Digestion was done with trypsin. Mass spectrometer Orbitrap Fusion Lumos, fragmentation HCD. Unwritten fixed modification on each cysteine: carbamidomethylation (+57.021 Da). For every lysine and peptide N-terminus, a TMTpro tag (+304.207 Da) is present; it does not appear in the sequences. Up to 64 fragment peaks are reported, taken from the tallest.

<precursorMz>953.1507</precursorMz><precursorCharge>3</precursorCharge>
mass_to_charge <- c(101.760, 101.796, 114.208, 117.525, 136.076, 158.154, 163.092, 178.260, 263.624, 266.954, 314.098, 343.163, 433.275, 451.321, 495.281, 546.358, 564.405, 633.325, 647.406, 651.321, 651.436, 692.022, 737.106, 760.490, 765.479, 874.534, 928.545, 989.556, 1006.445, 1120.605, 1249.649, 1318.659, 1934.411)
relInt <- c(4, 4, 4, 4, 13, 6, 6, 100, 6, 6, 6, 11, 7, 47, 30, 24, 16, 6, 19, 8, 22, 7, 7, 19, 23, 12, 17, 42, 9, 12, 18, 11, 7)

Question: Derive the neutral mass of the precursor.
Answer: The expression (m/z − 1.00728) × 3 evaluates to 2856.430 Da.

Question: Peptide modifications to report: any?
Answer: No, nothing to report.

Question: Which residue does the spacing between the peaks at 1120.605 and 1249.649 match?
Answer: Peak-to-peak difference 129.044; matches glutamate (E), residue mass 129.043.

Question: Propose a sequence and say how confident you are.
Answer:
* QITLNDMESVDSEYYNSLK [0.99]

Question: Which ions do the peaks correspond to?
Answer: 451.321 [y1], 564.405 [y2], 651.436 [y3], 765.479 [y4], 928.545 [y5], 433.275 [b1], 546.358 [b2], 647.406 [b3], 760.490 [b4], 874.534 [b5], 989.556 [b6], 1120.605 [b7], 1249.649 [b8], 1318.659 [b9-H2O], 343.163 [internal-LND], 136.076 [Imm-Y]

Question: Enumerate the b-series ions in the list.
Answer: b1, b2, b3, b4, b5, b6, b7 and b8.

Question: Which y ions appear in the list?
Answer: y1, y2, y3, y4 and y5.

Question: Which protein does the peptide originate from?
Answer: E3 ubiquitin-protein ligase NEDD4-like (Nedd4l, Q8CFI0), residues 772 to 790.

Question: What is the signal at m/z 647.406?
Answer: The peak at m/z 647.406 is the ion b3, which here means the first 3 residues (QIT), charge 1+.